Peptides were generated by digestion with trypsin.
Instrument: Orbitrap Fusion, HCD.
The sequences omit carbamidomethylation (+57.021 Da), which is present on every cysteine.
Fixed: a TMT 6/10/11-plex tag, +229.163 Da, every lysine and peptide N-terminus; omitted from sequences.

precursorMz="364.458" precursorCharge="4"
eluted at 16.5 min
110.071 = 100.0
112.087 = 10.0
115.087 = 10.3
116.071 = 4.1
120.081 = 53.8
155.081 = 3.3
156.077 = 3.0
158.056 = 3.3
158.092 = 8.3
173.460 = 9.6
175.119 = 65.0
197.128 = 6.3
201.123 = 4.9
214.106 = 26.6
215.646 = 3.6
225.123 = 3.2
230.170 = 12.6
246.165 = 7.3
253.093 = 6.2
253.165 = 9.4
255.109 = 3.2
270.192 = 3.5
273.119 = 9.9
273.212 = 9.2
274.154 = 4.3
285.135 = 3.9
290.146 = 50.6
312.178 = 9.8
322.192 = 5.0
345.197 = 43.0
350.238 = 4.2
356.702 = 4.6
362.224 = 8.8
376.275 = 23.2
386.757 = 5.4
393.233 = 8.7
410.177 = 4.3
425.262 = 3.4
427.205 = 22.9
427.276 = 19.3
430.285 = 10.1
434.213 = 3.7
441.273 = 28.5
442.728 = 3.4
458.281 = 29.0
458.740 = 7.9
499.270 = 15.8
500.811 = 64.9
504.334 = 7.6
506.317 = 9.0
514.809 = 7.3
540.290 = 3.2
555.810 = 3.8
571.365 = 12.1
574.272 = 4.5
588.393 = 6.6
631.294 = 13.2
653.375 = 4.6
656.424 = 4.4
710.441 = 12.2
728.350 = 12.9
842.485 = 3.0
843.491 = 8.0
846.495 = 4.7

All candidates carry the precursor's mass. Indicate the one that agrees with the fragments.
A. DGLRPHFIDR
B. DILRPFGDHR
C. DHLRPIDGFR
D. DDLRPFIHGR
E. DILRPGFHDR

Answer: E
Matched b and y ions stand at 4 for A, 13 for B, 4 for C, 3 for D and 15 for E.

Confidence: 0.99
Matched peaks: 110.071 = immonium H, 112.087 = immonium R-NH3, 120.081 = immonium F, 155.081 = internal PG, 158.092 = y(1)-NH3, 175.119 = y(1), 214.106 = y(3)²⁺, 230.170 = cleaved tag, 253.093 = internal HD, 270.192 = internal LR, 273.119 = y(2)-NH3, 285.135 = internal FH, 290.146 = y(2), 345.197 = b(1), 410.177 = y(3)-NH3, 427.205 = y(3), 430.285 = a(2), 434.213 = y(7)-NH3²⁺, 441.273 = b(6)²⁺, 442.728 = y(7)²⁺, 458.281 = b(2), 499.270 = y(8)²⁺, 514.809 = b(7)²⁺, 555.810 = y(9)²⁺, 571.365 = b(3), 574.272 = y(4), 631.294 = y(5), 710.441 = b(4)-NH3, 728.350 = y(6)